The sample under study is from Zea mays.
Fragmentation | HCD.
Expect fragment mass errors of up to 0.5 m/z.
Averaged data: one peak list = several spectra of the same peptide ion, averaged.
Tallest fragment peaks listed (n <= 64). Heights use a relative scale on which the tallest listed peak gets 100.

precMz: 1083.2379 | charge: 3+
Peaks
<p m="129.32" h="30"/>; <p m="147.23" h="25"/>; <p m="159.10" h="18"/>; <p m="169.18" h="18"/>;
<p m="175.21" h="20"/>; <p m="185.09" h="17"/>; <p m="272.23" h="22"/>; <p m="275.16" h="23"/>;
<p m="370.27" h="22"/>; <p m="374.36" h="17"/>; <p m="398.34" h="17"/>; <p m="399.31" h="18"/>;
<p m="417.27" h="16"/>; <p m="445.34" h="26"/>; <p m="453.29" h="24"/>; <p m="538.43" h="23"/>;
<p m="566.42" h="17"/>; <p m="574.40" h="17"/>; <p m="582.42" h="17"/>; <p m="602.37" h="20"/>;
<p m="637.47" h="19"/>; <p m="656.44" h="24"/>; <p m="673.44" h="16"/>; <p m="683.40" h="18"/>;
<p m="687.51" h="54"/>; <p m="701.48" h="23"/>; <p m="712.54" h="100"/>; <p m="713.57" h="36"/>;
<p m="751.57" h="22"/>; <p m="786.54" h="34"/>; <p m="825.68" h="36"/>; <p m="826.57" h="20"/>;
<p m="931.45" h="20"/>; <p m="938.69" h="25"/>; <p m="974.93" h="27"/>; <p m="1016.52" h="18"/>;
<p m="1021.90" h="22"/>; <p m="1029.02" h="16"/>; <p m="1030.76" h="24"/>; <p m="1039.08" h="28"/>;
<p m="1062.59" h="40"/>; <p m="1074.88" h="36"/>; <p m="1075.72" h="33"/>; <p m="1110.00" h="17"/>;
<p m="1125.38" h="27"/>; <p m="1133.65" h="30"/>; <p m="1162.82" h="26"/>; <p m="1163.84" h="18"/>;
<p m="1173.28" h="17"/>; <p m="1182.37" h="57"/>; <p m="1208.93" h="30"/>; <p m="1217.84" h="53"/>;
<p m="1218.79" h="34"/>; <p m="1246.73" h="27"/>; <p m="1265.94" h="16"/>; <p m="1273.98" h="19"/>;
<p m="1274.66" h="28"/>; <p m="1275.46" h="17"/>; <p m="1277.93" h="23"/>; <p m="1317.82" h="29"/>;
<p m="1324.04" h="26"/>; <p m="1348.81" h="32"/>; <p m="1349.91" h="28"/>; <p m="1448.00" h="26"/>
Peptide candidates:
1) LAGGVGM(ox)VLANTAQSGEEVVADSHLLPAVAVGAK, probability 0.99
Molecular formula: C140H235N39O47S
Calculated mass: 3246.6918 Da
Explained intensity: 61%
Backbone bonds with an ion: 22 of 33
Order taken from the database: L1-A2, G3-V5, G6-M7, Q14-S15, G16-V19, P27-V29, G32-A33
Fragment ions: 147.23 = y1, 275.16 = y3, 374.36 = y4, 445.34 = y5, 712.54 = y8, 825.68 = y9, 938.69 = y10, 1075.72 = y11, 538.43 = y11²⁺, 1162.82 = y12, 1277.93 = y13, 1348.81 = y14, 1448.00 = y15, 931.45 = y19²⁺, 1039.08 = y21²⁺, 1074.88 = y22²⁺, 1125.38 = y23²⁺, 1182.37 = y24²⁺, 1217.84 = y25²⁺, 1274.66 = y26²⁺, 1324.04 = y27²⁺, 185.09 = b2, 398.34 = b5, 602.37 = b7, 701.48 = b8, 1173.28 = y24-H2O²⁺, 1208.93 = y25-H2O²⁺, 683.40 = b8-H2O, 370.27 = a5, 574.40 = a7, 673.44 = a8, 786.54 = a9 or b17²⁺, 713.57 = y8 isotope, 826.57 = y9 isotope, 1163.84 = y12 isotope, 1349.91 = y14 isotope